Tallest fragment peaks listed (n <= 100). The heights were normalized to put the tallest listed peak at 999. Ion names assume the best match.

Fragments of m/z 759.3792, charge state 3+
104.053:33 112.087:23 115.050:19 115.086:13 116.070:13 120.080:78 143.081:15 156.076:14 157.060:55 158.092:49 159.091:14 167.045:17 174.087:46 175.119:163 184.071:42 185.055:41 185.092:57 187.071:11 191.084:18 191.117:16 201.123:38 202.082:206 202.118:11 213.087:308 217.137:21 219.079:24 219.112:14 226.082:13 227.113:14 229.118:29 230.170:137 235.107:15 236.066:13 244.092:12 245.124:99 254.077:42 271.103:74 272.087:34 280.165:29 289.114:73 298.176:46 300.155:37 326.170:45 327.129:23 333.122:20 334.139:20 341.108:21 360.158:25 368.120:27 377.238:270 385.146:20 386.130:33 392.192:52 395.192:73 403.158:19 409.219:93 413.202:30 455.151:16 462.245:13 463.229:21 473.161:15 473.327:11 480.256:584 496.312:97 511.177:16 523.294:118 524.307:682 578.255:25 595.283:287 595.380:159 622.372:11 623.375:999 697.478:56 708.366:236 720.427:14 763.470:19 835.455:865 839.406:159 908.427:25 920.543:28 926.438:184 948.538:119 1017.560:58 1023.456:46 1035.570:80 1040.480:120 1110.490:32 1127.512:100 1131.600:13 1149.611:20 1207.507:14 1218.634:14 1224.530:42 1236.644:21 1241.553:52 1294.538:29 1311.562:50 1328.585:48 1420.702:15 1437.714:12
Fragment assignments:
mz,ion
175.12,y1 +R
409.22,y3 +FS
480.26,y4 +A
595.28,y5 +D
708.37,y6 +I
839.41,y7 +M
926.44,y8 +S
1040.48,y9 +N
1127.51,y10 +S
1241.55,y11 +N
1328.59,y12 +S
377.24,b1 +[TMT6plex]-F
524.31,b2 +F
623.38,b3 +V
720.43,b4 +P
835.46,b5 +D
948.54,b6 +I
1035.57,b7 +S
1149.61,b8 +N
1236.64,b9 +S
1437.71,b11 +NS
158.09,y1-NH3
245.12,y2-NH3
392.19,y3-NH3
462.25,y4-H2O
463.23,y4-NH3
578.26,y5-NH3
908.43,y8-H2O
1023.46,y9-NH3
1110.49,y10-NH3
1224.53,y11-NH3
1311.56,y12-NH3
1017.56,b7-H2O
1131.60,b8-H2O
1218.63,b9-H2O
1420.70,b11-NH3
496.31,a2
595.38,a3
920.54,a6
174.09,internal SN-CO
184.07,internal SN-H2O
185.09,internal PD-CO
187.07,internal DA
191.08,internal SM-CO
191.12,internal AF-CO
201.12,internal IS
202.08,internal SN
213.09,internal PD
219.08,internal SM
219.11,internal AF
229.12,internal DI
235.11,internal FS
271.10,internal SNS-H2O
289.11,internal SNS
300.16,internal IDA
326.17,internal PDI
333.12,internal NSM
334.14,internal DAF
360.16,internal MID
403.16,internal SNSN
413.20,internal PDIS
104.05,imm. M
112.09,imm. R-NH3
120.08,imm. F
230.17,cleaved tag
Match: [TMT6plex]-FFVPDISNSNSMIDAFSR - 0.99
Chemical formula: C99[13C]4H155N24[15N]O31S | Backbone bonds with an ion: 16 of 17 | Source protein: Calcium-activated chloride channel regulator 2 (CLCA2, Q9UQC9) | Residues: 465-482 | Taxon: Homo sapiens

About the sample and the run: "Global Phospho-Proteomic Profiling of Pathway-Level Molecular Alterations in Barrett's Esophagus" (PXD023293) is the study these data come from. Taxonomy: Homo sapiens. Recorded for this sample: material: esophageal biopsy; multiplexed: Barrett's esophagus, paired adjacent normal and non-Barrett's control biopsies. The proteins underwent trypsin digestion. Acquired on Q Exactive HF-X. Fragment peaks have been charge-reduced to 1+ wherever their charge could be determined.